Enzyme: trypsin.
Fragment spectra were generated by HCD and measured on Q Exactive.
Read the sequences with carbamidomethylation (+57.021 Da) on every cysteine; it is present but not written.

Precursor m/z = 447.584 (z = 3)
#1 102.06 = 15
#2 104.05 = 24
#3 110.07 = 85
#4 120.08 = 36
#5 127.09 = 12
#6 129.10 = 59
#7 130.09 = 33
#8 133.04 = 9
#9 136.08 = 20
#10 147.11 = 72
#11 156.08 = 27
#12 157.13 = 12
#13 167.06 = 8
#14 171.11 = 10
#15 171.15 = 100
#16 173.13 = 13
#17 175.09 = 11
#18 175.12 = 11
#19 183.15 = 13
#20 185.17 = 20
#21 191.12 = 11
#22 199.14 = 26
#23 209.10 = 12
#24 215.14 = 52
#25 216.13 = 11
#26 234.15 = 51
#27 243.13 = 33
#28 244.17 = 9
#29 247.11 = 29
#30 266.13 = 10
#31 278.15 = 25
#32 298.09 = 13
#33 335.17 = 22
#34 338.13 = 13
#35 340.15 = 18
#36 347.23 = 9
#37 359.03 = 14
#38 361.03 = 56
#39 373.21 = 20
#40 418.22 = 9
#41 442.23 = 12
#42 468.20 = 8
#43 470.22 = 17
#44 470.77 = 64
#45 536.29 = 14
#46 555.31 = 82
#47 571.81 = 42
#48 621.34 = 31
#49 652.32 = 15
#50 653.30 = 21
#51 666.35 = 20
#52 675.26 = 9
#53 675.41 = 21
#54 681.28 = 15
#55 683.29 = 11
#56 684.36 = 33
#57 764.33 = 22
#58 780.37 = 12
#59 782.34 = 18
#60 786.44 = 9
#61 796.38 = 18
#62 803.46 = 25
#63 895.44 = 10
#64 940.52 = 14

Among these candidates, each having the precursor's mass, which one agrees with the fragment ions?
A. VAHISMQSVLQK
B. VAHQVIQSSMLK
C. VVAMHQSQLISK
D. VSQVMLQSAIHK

It's C: VVAMHQSQLISK.

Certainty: almost certain, 99%
Assignments: 171.15 is a2, 110.07 is immonium H, 147.11 is y1, 470.77 is y8++, 129.10 is y1-H2O, 234.15 is y2, 571.81 is y10++, 130.09 is y1-NH3, 621.34 is y11++, 199.14 is b2, 803.46 is y7, 104.05 is immonium M, 675.41 is y6, 340.15 is AMH internal, 536.29 is y9++, 940.52 is y8, 216.13 is y2-H2O, 266.13 is HQ internal, 171.11 is VA internal, 347.23 is y3, 786.44 is y7-NH3, 468.20 is AMHQ internal